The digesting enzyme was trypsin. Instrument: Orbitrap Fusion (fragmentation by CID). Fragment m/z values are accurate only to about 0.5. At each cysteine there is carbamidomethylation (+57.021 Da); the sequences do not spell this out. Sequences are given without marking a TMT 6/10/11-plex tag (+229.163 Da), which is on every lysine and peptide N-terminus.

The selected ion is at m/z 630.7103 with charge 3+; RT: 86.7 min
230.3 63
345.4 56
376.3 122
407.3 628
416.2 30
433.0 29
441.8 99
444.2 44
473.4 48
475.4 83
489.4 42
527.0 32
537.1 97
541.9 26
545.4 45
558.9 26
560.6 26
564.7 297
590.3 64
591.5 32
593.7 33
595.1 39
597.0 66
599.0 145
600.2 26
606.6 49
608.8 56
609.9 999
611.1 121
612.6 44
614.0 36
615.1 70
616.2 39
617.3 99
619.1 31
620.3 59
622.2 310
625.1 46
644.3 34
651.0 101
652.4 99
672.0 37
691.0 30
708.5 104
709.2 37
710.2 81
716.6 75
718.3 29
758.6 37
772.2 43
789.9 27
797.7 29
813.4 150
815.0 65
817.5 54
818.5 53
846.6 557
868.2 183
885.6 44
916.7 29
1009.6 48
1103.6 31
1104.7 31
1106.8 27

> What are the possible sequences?
QDKLELDDVK (0.99)

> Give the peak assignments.
376.3 y1; 475.4 y2; 537.1 b5^2; 590.3 y3; 591.5 y3 M+1; 651.0 b7^2; 708.5 b8^2; 813.4 b3-NH3

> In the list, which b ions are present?
b5, b7 and b8.

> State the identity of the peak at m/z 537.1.
That peak, m/z 537.1, is b5^2: the first 5 residues (QDKLE), charge 2+.

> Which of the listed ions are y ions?
y1, y2 and y3.